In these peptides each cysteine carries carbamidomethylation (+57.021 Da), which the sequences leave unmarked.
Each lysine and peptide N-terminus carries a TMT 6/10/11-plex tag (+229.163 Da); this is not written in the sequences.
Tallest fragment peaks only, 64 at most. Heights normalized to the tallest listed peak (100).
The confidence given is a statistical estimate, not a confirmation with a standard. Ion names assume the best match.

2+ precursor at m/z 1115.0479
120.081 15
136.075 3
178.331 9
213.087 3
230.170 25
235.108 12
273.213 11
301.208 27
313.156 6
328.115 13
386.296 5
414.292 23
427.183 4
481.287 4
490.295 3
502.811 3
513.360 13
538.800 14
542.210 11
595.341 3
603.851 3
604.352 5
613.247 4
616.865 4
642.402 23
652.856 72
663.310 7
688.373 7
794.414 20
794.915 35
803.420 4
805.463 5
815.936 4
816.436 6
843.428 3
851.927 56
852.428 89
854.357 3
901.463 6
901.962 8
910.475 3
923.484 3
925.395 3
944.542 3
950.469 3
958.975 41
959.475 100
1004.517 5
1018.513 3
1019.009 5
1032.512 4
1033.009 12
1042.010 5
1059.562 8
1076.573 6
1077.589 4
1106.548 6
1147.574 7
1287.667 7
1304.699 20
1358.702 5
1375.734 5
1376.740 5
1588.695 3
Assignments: {"y2": 313.156, "y7": 854.357, "y8": 925.395, "b1": 301.208, "b2": 414.292, "b3": 513.360, "b4": 642.402, "b5": 805.463, "b8²⁺": 595.341, "b9": 1304.699, "b9²⁺": 652.856, "b10": 1375.734, "b10²⁺": 688.373, "b12²⁺": 794.414, "b13²⁺": 851.927, "b14²⁺": 901.463, "b15²⁺": 958.975, "b16²⁺": 1032.512, "b6-NH3": 944.542, "b7-NH3": 1059.562, "b9-NH3": 1287.667, "b10-NH3": 1358.702, "b15-NH3²⁺": 950.469, "a1": 273.213, "a2": 386.296, "int. PD": 213.087, "int. PDD": 328.115, "int. PDDV": 427.183, "int. PDDVD": 542.210, "immonium F": 120.081, "immonium Y": 136.075, "intact tag": 230.170, "b12²⁺ 13C": 794.915, "b13²⁺ 13C": 852.428, "b14²⁺ 13C": 901.962, "b10 13C": 1376.740}
ID: AIVEYRDLDAPDDVDFF
Probability: 0.99
PTMs: only the fixed ones
Calculated mass: 2228.0840 Da
Explained intensity: 71%
Backbone bonds with an ion: 13 of 16
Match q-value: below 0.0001
Residues the ladder does not order: R6-L8, P11-D12

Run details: Taxonomy: Homo sapiens. Proteins extracted in 8 M urea, reduced, alkylated, trypsin digested 14 h, TMT sixplex labelled, pooled, desalted, HPLC fractionated; nano-LC-MS/MS on Orbitrap Fusion Lumos in data-dependent acquisition. Experimental condition: material: cultured cells. Digestion of the proteins employed trypsin. The measurements used Orbitrap Fusion Lumos as the mass spectrometer and HCD for fragmentation.